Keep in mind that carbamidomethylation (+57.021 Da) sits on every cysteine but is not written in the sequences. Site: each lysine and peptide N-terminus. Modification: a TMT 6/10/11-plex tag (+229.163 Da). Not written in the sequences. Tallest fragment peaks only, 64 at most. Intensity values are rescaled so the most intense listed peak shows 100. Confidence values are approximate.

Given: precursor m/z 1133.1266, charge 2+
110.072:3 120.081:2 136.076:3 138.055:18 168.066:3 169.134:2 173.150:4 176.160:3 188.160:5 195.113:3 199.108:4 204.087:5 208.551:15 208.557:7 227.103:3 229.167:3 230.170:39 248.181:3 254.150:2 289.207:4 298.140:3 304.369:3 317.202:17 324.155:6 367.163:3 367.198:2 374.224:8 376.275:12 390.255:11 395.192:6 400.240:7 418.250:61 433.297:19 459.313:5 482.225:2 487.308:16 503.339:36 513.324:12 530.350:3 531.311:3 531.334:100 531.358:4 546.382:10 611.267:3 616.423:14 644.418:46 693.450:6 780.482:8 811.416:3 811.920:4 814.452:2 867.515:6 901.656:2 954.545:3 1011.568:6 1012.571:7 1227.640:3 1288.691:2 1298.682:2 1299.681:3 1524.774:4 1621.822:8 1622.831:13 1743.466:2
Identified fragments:
- y_1 +K, 376.275
- y_2 +G, 433.297
- y_3 +L, 546.382
- y_4 +F, 693.450
- y_5 +S, 780.482
- y_6 +S, 867.515
- y_7 +S, 954.545
- y_8 +G, 1011.568
- y_10 +SE, 1227.640
- y_11 +A, 1298.682
- y_13 +PE, 1524.774
- y_14 +P, 1621.822
- y_14++, 811.416
- b_1 +S, 317.202
- b_2 +T, 418.250
- b_3 +L, 531.334
- b_4 +L, 644.418
- b_2-H2O, 400.240
- b_3-H2O, 513.324
- a_1, 289.207
- a_2, 390.255
- a_3, 503.339
- a_4, 616.423
- internal PP, 195.113
- internal PE-CO, 199.108
- internal PE, 227.103
- internal PEA, 298.140
- internal PPE, 324.155
- internal PPEA, 395.192
- internal PPEAS, 482.225
- internal PPEASE, 611.267
- Imm-F, 120.081
- cleaved tag, 230.170
- y_14++ M+1, 811.920
- y_8 M+1, 1012.571
- y_11 M+1, 1299.681
- y_14 M+1, 1622.831
Possible sequences: {"STLLPPEASEGSSSFLGK": "99%"}
Calculated monoisotopic mass: 2264.2306 Da
Precursor mass error: +3.6 ppm
Cleavages seen: 15 of 17
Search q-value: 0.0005
Source protein: Endonuclease domain-containing 1 protein (ENDOD1, O94919)
Location: 313-330
Precursor neutral mass: 2264.239 Da
Order taken from the database: P6-E7, S9-E10

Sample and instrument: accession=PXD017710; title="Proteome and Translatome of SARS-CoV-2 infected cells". The sample was prepared from Homo sapiens. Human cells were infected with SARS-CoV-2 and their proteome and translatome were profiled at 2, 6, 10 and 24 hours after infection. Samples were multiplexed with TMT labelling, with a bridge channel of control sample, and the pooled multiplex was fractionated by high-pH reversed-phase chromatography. Conditions of this sample: run type: fraction series; material: cells; fraction: 5. The digest was prepared with trypsin. Fragmentation was carried out by HCD, with Q Exactive HF as the instrument.